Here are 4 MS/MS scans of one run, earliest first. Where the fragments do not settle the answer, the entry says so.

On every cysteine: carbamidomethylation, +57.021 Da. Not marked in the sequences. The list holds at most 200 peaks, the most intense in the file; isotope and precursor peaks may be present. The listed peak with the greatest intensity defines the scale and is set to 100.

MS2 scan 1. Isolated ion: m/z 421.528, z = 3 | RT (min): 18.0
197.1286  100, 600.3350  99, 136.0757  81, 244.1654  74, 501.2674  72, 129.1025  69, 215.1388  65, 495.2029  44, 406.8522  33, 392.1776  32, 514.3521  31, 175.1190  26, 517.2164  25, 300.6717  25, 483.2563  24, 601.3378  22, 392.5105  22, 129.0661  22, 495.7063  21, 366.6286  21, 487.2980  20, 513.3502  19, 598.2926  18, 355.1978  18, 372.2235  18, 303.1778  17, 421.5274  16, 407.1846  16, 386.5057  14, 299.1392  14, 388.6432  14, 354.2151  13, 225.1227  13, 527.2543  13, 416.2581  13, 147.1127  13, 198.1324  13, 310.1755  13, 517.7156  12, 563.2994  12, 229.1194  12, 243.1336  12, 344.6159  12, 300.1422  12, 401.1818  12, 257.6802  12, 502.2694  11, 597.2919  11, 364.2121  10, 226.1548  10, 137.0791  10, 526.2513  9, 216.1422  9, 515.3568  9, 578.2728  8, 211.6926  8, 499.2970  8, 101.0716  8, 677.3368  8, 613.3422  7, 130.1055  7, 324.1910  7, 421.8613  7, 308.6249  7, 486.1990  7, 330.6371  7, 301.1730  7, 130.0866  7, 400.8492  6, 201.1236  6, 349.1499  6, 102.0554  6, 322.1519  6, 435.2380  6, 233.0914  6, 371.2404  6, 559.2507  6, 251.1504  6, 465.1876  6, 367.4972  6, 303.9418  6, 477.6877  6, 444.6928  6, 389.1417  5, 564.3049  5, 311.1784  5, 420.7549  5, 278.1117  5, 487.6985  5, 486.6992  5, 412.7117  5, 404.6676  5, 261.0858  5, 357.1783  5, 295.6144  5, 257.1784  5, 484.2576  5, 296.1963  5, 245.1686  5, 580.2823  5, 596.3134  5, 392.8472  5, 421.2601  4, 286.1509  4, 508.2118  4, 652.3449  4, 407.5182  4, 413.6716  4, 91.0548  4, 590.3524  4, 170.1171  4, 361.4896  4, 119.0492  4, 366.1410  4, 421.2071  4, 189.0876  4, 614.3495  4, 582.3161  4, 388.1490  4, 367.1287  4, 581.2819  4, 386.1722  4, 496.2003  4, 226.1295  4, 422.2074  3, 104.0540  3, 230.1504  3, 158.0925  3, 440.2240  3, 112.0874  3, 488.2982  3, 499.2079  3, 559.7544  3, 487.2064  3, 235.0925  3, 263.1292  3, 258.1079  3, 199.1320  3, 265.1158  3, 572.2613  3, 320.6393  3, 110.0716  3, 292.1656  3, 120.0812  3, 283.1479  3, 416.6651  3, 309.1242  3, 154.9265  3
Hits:
* TKYETDAIQR with a calcium ion in place of two protons (+37.947 Da) (unlocalised) (0.40)
* none of these (0.60)
Fragment assignments: 175.1190 y_1, 303.1778 y_2, 416.2581 y_3, 487.2980 y_4, 320.6393 y_5 2+, 517.2164 y_8 2+, 230.1504 b_2, 388.6432 b_6 2+, 158.0925 y_1-NH3, 286.1509 y_2-NH3, 508.2118 y_8-H2O 2+, 572.2613 y_9-H2O 2+, 421.5274 precursor 3+, 101.0716 immonium Q, 102.0554 immonium E, 112.0874 immonium R-NH3, 136.0757 immonium Y, 137.0791 immonium Y M+1, 389.1417 b_6 2+ M+1, 421.8613 precursor 3+ M+1, 488.2982 y_4 M+1, 517.7156 y_8 2+ M+1

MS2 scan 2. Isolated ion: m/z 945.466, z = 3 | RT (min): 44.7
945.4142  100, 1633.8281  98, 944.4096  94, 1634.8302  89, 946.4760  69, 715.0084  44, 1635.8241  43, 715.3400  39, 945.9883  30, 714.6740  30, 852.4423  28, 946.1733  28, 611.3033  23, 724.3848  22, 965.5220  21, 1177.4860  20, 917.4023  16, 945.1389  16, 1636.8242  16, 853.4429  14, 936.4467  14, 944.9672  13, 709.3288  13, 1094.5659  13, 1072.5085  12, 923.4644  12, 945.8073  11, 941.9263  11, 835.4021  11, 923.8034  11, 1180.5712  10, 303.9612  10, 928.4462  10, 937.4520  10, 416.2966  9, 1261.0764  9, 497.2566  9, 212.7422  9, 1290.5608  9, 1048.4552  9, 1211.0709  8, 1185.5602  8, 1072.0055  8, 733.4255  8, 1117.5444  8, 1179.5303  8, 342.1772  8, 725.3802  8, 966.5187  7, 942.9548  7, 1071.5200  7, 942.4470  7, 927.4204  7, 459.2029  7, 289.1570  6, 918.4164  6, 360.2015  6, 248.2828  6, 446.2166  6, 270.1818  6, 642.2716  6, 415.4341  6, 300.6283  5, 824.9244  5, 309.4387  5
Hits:
* KMEGDLNEMEIQLSQANRIASEAQK selected as M+1 (0.55)
* none of these (0.45)
Fragment assignments: 917.4023 b_8, 459.2029 b_8 2+, 1048.4552 b_9, 1177.4860 b_10, 1290.5608 b_11, 1071.5200 y_19-H2O 2+, 1072.0055 y_19-NH3 2+, 1072.5085 y_19-NH3 2+ M+1

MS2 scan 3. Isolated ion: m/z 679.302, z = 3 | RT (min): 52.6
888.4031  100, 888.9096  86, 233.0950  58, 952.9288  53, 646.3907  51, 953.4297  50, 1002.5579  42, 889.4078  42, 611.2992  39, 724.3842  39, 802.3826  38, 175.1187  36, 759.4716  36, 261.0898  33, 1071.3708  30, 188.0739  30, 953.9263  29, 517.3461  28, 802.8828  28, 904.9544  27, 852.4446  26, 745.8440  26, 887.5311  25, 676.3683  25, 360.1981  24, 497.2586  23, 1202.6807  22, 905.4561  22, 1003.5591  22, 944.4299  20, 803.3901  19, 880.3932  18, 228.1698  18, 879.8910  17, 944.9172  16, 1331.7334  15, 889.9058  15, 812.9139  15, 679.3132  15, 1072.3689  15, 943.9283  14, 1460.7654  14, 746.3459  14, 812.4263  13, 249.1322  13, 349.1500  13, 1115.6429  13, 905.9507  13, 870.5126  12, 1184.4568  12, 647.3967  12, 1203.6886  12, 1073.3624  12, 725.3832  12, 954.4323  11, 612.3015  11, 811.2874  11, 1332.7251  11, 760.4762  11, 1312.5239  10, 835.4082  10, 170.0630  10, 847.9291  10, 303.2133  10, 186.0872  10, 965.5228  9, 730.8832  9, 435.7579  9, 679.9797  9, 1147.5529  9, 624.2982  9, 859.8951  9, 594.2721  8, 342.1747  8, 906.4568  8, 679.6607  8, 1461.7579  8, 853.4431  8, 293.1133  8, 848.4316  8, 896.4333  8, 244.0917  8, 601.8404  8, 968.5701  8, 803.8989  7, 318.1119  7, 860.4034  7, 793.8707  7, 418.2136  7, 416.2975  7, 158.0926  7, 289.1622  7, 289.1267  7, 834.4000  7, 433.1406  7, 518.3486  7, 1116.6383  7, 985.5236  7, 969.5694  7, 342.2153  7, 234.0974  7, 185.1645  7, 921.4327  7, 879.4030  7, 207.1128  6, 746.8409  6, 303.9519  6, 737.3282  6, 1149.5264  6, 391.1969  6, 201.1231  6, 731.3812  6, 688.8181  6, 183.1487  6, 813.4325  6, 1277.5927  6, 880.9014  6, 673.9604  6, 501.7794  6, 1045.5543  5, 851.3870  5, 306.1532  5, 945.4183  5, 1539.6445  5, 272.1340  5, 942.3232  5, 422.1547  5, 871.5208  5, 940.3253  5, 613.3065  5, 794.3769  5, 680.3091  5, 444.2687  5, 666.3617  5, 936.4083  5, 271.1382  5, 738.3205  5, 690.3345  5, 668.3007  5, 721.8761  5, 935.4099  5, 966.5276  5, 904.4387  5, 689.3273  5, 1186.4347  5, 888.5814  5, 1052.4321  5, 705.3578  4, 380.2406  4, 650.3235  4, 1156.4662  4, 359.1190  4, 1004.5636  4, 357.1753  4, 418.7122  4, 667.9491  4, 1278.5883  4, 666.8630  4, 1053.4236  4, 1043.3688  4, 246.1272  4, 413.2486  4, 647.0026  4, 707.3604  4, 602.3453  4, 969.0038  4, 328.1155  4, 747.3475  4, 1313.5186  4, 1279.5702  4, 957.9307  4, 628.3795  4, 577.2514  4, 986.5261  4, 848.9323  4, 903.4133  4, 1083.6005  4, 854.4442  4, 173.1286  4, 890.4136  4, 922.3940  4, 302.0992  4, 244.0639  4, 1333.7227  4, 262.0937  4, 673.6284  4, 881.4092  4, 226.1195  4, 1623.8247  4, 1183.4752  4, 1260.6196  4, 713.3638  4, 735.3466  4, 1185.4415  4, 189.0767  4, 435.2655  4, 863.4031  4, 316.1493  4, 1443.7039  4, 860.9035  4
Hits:
* MEGDLNEMEIQLNHANR and a sodium ion in place of a proton (+21.982 Da), position not fixed by the fragments (0.90)
Fragment assignments: 175.1187 y_1, 289.1622 y_2, 360.1981 y_3, 497.2586 y_4, 249.1322 y_4 2+, 611.2992 y_5, 306.1532 y_5 2+, 724.3842 y_6, 852.4446 y_7, 965.5228 y_8, 688.8181 y_11 2+, 745.8440 y_12 2+, 802.3826 y_13 2+, 859.8951 y_14 2+, 888.4031 y_15 2+, 952.9288 y_16 2+, 261.0898 b_2, 318.1119 b_3, 433.1406 b_4, 811.2874 b_7, 942.3232 b_8, 1071.3708 b_9, 1184.4568 b_10, 1312.5239 b_11, 1539.6445 b_13, 158.0926 y_1-NH3, 272.1340 y_2-NH3, 594.2721 y_5-NH3, 707.3604 y_6-NH3, 835.4082 y_7-NH3, 418.2136 y_7-NH3 2+, 737.3282 y_12-NH3 2+, 793.8707 y_13-NH3 2+, 851.3870 y_14-NH3 2+, 879.4030 y_15-H2O 2+, 879.8910 y_15-NH3 2+, 943.9283 y_16-H2O 2+, 922.3940 b_16-H2O 2+, 233.0950 a_2, 1156.4662 a_10, 673.6284 precursor-NH3 3+, 186.0872 internal AN, 302.0992 internal EGD, 234.0974 a_2 M+1, 262.0937 b_2 M+1, 418.7122 y_7-NH3 2+ M+1, 612.3015 y_5 M+1, 613.3065 y_5 M+2, 673.9604 precursor-NH3 3+ M+1, 725.3832 y_6 M+1, 746.3459 y_12 2+ M+1, 746.8409 y_12 2+ M+2, 747.3475 y_12 2+ M+3, 794.3769 y_13-NH3 2+ M+1, 802.8828 y_13 2+ M+1, 803.3901 y_13 2+ M+2, 803.8989 y_13 2+ M+3, 853.4431 y_7 M+1, 854.4442 y_7 M+2, 860.4034 y_14 2+ M+1, 860.9035 y_14 2+ M+2, 880.3932 y_15-NH3 2+ M+1, 880.9014 y_15-NH3 2+ M+2, 881.4092 y_15-NH3 2+ M+3, 888.9096 y_15 2+ M+1, 889.4078 y_15 2+ M+2, 889.9058 y_15 2+ M+3, 944.4299 y_16-H2O 2+ M+1, 953.4297 y_16 2+ M+1, 953.9263 y_16 2+ M+2, 954.4323 y_16 2+ M+3, 966.5276 y_8 M+1, 1072.3689 b_9 M+1, 1313.5186 b_11 M+1

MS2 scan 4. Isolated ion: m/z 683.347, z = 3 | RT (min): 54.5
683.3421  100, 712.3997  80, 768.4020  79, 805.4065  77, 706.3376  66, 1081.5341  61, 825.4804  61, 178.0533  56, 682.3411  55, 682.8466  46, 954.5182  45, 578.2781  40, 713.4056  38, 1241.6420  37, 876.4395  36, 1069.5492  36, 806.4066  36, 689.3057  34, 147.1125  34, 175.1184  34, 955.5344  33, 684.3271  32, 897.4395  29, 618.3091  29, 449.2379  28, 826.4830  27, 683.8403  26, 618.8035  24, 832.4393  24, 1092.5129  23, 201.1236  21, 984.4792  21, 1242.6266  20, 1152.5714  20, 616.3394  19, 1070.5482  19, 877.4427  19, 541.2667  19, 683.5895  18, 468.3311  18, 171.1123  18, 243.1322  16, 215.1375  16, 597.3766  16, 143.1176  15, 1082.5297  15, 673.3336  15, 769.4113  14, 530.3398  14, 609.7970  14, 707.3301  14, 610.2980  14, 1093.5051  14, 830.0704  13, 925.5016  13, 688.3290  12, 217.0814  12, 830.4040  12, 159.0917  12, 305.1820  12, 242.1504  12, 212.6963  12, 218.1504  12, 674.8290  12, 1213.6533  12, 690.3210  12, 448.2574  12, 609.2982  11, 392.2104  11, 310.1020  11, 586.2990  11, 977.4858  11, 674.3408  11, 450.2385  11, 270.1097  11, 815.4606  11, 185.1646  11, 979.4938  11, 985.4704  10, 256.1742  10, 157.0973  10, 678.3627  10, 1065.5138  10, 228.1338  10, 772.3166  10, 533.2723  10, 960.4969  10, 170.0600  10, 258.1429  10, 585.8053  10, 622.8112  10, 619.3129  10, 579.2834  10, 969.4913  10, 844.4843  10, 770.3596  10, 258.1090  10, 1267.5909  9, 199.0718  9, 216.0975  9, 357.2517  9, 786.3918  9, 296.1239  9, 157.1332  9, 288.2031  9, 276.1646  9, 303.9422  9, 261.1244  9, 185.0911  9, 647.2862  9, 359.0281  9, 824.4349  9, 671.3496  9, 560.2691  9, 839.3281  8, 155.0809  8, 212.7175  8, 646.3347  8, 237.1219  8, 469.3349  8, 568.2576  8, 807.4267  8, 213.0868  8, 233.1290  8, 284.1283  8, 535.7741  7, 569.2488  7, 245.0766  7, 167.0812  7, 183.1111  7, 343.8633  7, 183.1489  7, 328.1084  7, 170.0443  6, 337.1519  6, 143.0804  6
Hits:
* VRVIEDLEDTAVQEGSSAK selected as M+2 (0.90)
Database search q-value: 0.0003; From protein: Obscurin (Obscn, A2AAJ9); Order not shown by the fragments: V1-R2, V3-I4
Fragment assignments: 147.1125 y_1, 218.1504 y_2, 305.1820 y_3, 392.2104 y_4, 449.2379 y_5, 578.2781 y_6, 706.3376 y_7, 805.4065 y_8, 876.4395 y_9, 977.4858 y_10, 1092.5129 y_11, 256.1742 b_2, 468.3311 b_4, 597.3766 b_5, 712.3997 b_6, 825.4804 b_7, 954.5182 b_8, 1069.5492 b_9, 585.8053 b_10 2+, 1241.6420 b_11, 201.1236 y_2-NH3, 560.2691 y_6-H2O, 688.3290 y_7-H2O, 689.3057 y_7-NH3, 1152.5714 b_10-H2O, 143.1176 internal AV-CO, 171.1123 internal AV, 199.0718 internal DT-H2O, 215.1375 internal IE-CO, 217.0814 internal DT, 228.1338 internal VQ, 243.1322 internal IE, 245.0766 internal ED, 258.1090 internal QE, 450.2385 y_5 M+1, 469.3349 b_4 M+1, 579.2834 y_6 M+1, 713.4056 b_6 M+1, 806.4066 y_8 M+1, 826.4830 b_7 M+1, 877.4427 y_9 M+1, 1070.5482 b_9 M+1

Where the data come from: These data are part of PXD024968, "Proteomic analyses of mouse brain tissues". The sample material stems from Mus musculus. Digest: trypsin. Data were collected with HCD fragmentation on Q Exactive HF.